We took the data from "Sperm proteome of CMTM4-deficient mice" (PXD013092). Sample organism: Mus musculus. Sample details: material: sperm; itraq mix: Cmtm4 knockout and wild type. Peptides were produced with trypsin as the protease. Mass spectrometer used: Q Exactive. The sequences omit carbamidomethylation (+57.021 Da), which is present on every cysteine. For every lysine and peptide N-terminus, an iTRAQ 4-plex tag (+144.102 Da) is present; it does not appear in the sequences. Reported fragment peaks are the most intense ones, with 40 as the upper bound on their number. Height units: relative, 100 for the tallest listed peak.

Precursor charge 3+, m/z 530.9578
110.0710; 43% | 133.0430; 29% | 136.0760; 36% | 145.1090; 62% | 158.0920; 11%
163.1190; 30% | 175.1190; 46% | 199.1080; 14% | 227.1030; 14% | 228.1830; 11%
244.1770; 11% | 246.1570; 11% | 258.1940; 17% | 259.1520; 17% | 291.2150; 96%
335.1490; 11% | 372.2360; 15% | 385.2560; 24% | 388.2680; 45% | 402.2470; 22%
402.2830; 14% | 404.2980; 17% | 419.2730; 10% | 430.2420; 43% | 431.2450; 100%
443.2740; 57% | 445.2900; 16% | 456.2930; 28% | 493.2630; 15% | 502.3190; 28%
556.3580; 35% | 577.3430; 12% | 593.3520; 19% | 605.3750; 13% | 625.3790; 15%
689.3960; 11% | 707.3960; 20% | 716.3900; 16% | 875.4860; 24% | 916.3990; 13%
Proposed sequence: NLALCPANHAPLR (0.99)
PTMs: only the fixed ones | Molecular formula: C66[13C]3H115N22[15N]O18S | Precursor error: -4.2 ppm | Matched intensity: 42% | Taxon: Mus musculus
Marked peaks:
175.1190: y1+ +R
385.2560: y3+ +PL
456.2930: y4+ +A
593.3520: y5+ +H
707.3960: y6+ +N
875.4860: y8+ +PA
259.1520: b1+ +N
372.2360: b2+ +L
443.2740: b3+ +A
556.3580: b4+ +L
716.3900: b5+ +C
158.0920: y1-NH3+
110.0710: H immonium
133.0430: C(cam) immonium
145.1090: whole tag